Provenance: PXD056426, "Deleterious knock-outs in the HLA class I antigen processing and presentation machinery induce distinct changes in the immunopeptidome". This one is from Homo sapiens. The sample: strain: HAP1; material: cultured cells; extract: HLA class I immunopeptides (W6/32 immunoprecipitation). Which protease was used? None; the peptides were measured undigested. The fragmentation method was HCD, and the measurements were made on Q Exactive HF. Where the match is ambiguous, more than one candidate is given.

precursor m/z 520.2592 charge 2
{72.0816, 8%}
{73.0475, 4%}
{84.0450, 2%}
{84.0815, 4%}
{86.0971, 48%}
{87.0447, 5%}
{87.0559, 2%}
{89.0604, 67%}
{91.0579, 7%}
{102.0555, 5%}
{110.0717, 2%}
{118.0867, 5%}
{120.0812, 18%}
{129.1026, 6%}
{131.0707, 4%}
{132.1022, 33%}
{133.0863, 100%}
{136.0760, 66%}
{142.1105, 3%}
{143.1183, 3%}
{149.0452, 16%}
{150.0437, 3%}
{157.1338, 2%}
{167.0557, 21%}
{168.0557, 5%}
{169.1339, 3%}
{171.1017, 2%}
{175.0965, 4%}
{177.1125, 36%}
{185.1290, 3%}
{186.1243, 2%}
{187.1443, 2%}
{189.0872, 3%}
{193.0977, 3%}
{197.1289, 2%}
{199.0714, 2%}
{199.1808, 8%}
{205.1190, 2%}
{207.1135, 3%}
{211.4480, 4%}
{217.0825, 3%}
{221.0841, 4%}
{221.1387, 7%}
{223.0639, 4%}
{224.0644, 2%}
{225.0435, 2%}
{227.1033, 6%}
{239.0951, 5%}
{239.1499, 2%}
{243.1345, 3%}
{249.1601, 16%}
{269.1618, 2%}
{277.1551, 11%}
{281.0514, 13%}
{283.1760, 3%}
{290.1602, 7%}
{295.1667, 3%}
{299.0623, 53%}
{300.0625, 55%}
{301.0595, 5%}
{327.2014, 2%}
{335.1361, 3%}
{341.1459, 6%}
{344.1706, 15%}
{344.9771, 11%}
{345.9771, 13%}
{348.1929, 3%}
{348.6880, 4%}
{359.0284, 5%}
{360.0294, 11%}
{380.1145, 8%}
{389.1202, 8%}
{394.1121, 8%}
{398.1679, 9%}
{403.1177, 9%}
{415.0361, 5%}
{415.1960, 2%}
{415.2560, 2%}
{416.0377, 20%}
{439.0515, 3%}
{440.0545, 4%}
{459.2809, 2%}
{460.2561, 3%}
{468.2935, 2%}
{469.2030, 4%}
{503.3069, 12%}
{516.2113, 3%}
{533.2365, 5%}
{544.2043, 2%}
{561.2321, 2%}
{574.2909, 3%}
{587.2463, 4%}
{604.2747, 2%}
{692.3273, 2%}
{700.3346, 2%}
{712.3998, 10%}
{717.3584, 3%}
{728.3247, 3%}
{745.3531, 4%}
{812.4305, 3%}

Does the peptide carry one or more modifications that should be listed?
Modifications to report: none.

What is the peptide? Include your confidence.
YLAPENGYL [fairly confident, 90%]

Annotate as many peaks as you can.
136.0760: Y immonium; 86.0971: L/I immonium; 132.1022: y1; 249.1601: a2; 277.1551: b2; 398.1679: int(PENG); 341.1459: int(PEN); 102.0555: E immonium; 745.3531: b7; 728.3247: b7-NH3; 574.2909: b5; 295.1667: y2; 335.1361: int(NGY); 348.1929: b3; 717.3584: a7; 561.2321: int(PENGY); 87.0559: N immonium; 692.3273: y6; 84.0450: E-H2O immonium

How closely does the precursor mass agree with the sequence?
The error is +1.6 ppm, given a calculated m/z of 520.2584.

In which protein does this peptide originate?
U1 small nuclear ribonucleoprotein 70 kDa (SNRNP70, P08621), residues 423 to 431.